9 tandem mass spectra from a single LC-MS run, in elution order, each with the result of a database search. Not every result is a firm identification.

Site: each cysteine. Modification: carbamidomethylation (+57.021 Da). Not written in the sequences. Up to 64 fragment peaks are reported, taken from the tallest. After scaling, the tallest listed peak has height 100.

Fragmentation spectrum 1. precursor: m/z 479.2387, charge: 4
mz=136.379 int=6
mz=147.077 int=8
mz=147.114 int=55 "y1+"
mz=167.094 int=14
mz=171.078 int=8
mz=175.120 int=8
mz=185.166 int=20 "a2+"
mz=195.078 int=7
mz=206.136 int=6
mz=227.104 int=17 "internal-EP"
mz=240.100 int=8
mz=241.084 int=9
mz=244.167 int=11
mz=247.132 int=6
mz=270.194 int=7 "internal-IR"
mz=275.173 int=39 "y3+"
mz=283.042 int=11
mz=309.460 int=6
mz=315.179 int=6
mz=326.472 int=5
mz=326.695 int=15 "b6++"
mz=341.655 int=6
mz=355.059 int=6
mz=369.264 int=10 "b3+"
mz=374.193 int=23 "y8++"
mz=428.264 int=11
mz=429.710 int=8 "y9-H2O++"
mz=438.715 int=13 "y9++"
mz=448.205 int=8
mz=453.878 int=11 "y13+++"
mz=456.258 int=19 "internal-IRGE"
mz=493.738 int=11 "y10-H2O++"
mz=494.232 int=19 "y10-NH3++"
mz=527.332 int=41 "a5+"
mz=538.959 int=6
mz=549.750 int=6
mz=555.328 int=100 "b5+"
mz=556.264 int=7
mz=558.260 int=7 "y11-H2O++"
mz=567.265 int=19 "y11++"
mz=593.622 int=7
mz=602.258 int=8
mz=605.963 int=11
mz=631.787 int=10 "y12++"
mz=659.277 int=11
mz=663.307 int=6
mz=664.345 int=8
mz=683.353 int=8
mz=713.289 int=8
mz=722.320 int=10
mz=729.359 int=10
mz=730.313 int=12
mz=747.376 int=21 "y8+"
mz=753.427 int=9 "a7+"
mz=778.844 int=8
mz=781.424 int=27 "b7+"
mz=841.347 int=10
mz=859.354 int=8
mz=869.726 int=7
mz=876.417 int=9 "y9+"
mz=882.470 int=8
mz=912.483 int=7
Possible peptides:
  VIRGEPEEQEGSRGDGAK [highly likely]
Formula: C77H128N26O31; Monoisotopic mass: 1912.9239 Da; Error: +0.9 ppm; Source protein: La ribonucleoprotein 1, translational regulator (LARP1, A0A671Y6Q2); Observed mass: 1912.926 Da; Residues the ladder does not order: V1-R3, G4-E5, E8-Q9, G11-D15, G16-A17

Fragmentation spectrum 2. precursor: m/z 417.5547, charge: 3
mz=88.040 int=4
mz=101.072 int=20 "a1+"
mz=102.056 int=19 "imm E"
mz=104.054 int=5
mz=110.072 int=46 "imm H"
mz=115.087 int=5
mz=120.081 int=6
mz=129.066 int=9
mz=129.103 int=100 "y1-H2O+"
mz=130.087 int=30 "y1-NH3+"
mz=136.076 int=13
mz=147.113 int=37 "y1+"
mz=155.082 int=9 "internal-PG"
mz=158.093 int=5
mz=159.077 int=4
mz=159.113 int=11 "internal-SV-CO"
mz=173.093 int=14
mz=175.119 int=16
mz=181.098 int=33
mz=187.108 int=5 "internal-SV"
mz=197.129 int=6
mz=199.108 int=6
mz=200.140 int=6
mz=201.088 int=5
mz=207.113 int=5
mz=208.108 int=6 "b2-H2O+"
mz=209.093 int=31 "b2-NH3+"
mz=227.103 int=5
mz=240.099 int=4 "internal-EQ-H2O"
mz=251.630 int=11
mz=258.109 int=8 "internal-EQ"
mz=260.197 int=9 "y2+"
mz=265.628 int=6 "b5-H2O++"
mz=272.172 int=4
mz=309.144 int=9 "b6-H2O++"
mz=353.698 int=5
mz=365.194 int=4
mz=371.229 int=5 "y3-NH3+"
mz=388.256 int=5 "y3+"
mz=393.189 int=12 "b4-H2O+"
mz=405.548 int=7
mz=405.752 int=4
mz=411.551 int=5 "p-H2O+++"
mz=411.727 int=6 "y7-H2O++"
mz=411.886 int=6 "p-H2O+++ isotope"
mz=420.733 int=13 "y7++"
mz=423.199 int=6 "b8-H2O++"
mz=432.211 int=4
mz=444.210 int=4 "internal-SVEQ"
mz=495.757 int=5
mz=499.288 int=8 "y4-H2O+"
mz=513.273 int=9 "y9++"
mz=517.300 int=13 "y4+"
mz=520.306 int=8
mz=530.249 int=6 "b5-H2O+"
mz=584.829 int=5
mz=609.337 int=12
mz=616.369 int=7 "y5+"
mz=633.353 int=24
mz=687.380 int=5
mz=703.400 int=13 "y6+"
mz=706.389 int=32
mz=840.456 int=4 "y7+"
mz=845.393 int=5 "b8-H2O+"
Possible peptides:
  QPGQHSVEQLK [almost certain]
Formula: C53H87N17O18; Monoisotopic mass: 1249.6415 Da; Error: +0.6 ppm; Source protein: Carnitine O-palmitoyltransferase 2, mitochondrial (CPT2, A0A671UYL3); Observed mass: 1249.642 Da; Residues the ladder does not order: Q1-P2, G3-Q4

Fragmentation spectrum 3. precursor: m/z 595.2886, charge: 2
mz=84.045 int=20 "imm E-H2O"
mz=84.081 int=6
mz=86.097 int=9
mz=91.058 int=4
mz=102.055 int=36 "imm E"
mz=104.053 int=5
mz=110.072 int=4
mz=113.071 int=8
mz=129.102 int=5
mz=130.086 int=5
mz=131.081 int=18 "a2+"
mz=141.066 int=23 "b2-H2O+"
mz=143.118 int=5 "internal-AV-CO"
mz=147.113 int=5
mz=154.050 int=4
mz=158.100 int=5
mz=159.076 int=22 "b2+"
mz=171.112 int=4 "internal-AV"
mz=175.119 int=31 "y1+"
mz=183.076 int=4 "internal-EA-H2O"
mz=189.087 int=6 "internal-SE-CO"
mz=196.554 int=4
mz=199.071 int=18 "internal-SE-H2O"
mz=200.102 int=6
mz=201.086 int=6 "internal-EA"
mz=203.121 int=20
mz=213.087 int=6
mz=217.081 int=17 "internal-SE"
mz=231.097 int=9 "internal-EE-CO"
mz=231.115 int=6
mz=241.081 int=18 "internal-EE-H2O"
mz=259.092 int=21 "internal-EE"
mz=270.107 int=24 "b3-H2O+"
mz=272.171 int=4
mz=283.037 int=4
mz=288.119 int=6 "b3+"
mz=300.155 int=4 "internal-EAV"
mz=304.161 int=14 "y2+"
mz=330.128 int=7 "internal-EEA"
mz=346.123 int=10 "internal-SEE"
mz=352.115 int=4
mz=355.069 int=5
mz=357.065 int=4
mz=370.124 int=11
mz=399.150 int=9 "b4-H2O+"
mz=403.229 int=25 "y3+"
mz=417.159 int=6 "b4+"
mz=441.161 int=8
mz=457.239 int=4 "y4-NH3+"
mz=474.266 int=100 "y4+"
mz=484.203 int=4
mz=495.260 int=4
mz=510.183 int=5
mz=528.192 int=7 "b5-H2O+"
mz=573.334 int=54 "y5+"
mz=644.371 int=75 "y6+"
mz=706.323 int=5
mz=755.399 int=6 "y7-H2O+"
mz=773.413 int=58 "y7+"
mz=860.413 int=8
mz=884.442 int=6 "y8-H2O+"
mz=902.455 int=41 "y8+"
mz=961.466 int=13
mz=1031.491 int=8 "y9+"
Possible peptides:
  ASEEEAVAVER [almost certain]
Formula: C48H80N14O21; Monoisotopic mass: 1188.5622 Da; Error: +0.3 ppm; Source protein: Na(+)/H(+) exchange regulatory cofactor NHE-RF (NHERF1, A0A671VYK4); Observed mass: 1188.563 Da; Residues the ladder does not order: A1-S2

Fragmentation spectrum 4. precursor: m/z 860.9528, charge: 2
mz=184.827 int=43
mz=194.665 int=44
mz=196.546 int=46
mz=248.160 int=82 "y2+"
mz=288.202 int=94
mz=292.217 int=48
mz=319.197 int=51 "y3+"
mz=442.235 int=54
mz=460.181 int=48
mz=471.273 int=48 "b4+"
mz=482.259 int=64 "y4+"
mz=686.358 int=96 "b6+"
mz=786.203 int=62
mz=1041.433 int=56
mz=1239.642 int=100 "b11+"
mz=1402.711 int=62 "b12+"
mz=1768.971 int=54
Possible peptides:
  RQSVTNPQNTLYATK [highly likely]
Formula: C73H121N23O25; Monoisotopic mass: 1719.8904 Da; Error: +0.4 ppm; Observed mass: 1719.891 Da; Residues the ladder does not order: R1-V4, T5-N6, P7-L11, T14-K15

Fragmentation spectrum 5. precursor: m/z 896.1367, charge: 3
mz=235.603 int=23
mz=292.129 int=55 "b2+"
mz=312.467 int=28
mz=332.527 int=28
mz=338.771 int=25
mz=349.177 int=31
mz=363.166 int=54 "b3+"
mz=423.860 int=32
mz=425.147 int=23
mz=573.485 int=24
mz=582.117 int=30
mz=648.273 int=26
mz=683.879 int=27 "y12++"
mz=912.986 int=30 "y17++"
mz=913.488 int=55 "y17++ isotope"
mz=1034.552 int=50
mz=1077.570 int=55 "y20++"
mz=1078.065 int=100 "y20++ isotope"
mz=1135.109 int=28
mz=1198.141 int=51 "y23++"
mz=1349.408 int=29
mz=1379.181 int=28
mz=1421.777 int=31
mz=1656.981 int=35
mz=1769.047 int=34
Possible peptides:
  YQAAVSELGTTQAPPTQAYRPPALR [about even]
Observed mass: 2685.388 Da

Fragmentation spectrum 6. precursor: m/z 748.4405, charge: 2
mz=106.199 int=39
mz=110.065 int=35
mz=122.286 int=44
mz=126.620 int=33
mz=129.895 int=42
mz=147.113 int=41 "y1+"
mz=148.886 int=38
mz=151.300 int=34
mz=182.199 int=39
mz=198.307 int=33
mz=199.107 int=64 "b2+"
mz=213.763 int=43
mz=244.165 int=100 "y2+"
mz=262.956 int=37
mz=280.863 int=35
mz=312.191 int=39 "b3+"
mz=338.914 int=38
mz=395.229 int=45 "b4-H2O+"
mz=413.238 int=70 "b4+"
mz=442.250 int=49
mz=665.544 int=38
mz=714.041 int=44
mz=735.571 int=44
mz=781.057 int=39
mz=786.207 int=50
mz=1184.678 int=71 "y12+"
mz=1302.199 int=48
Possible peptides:
  TPITTVVGSPISVPK [highly likely]
Formula: C68H118N16O21; Monoisotopic mass: 1494.8657 Da; Error: +0.5 ppm; Source protein: Acyltransferase (mogat3b, A0A671WC49); Observed mass: 1494.866 Da; Residues the ladder does not order: T1-P2, T5-V13

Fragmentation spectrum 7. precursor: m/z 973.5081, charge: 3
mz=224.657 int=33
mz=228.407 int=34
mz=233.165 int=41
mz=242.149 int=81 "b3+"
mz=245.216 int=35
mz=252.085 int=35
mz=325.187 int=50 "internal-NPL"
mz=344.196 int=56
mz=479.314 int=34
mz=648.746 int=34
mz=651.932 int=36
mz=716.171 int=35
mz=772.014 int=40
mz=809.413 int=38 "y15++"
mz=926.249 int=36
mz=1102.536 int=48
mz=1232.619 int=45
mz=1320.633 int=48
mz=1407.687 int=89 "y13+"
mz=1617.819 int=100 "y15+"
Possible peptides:
  LAGLTFITNANANPLSSTETCTAAVRPK [about even]
Observed mass: 2917.502 Da

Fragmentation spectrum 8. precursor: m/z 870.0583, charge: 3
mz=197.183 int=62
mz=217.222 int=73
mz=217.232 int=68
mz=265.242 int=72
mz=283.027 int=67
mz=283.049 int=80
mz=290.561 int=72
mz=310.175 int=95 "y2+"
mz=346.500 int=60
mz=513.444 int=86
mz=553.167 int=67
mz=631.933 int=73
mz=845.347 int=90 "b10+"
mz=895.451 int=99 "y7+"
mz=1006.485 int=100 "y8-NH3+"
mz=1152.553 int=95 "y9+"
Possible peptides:
  QAAGDGGSSNVFSMFEQSQIQEYK [about even]
Observed mass: 2607.153 Da

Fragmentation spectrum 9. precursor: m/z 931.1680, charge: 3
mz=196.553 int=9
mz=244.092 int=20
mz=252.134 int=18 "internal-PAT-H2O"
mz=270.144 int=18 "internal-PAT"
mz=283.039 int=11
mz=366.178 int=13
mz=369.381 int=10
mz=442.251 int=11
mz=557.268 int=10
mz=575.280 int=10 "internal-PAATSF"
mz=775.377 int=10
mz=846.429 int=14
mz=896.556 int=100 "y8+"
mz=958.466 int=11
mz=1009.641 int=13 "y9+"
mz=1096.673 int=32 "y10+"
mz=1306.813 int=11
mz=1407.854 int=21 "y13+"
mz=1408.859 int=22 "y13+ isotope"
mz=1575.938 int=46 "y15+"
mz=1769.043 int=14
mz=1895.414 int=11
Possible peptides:
  [Acetyl]-SEPATNPAATSFPAPTISLPLGLEVLR [about even]
Observed mass: 2790.482 Da

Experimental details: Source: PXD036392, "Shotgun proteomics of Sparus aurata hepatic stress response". Organism of origin: Sparus aurata. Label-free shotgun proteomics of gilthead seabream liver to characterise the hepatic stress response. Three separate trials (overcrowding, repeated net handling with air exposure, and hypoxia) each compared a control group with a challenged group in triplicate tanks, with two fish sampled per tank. The sample: material: liver; trial: overcrowding; time: 54 days. Digestion of the proteins employed trypsin. Source instrument: Q Exactive.